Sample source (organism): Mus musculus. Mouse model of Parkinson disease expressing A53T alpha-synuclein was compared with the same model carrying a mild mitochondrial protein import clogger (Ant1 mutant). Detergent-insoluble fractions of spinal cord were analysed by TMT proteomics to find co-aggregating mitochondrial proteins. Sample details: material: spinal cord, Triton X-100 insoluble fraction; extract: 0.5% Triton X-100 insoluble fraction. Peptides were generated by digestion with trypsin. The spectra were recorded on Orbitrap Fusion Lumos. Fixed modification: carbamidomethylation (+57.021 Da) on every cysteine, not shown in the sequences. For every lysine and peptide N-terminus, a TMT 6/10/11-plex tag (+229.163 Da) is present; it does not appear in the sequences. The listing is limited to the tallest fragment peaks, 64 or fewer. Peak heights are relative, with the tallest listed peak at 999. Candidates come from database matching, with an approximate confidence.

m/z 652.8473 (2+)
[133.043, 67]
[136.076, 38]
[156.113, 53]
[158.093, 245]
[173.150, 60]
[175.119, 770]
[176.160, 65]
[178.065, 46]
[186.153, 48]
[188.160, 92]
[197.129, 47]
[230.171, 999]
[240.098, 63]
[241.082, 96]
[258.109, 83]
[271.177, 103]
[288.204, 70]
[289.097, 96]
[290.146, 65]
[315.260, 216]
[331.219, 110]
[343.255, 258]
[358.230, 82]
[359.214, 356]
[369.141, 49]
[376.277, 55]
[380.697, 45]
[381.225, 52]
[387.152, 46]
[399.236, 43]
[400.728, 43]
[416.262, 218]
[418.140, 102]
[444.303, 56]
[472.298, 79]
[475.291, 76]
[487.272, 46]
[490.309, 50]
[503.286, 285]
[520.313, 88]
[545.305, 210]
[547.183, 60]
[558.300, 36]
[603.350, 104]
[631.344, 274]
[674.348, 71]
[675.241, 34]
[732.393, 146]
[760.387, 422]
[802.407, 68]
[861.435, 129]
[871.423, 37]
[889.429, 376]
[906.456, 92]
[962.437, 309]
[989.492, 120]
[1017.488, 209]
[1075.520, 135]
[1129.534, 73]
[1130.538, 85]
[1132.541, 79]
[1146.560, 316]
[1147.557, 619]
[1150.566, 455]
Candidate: LCQEEQLR, probability 99%
Modifications: only the fixed ones | Elemental formula: C51[13C]4H94N15[15N]O18S | Theoretical neutral mass: 1303.6757 Da | Share of listed intensity explained: 64% | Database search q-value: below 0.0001 | Protein's organism: Mus musculus | Observed mass: 1303.680 Da | Order not fixed by the main ion series: none
Peak labels: 230.17 cleaved tag, 175.12 y1, 760.39 b4, 889.43 b5, 962.44 y7, 503.29 b2, 631.34 b3, 343.26 b1, 158.09 y1-NH3, 416.26 y3, 315.26 a1, 545.31 y4, 1017.49 b6, 732.39 a4, 861.44 a5, 989.49 a6, 603.35 a3, 271.18 y2-NH3, 418.14 int CQE, 289.10 int CQ, 258.11 int QE, 475.29 a2, 674.35 y5, 288.20 y2, 802.41 y6, 133.04 immonium C(cam), 240.10 int QE-H2O, 547.18 int CQEE, 369.14 int QEE-H2O, 387.15 int QEE, 399.24 y3-NH3, 871.42 b5-H2O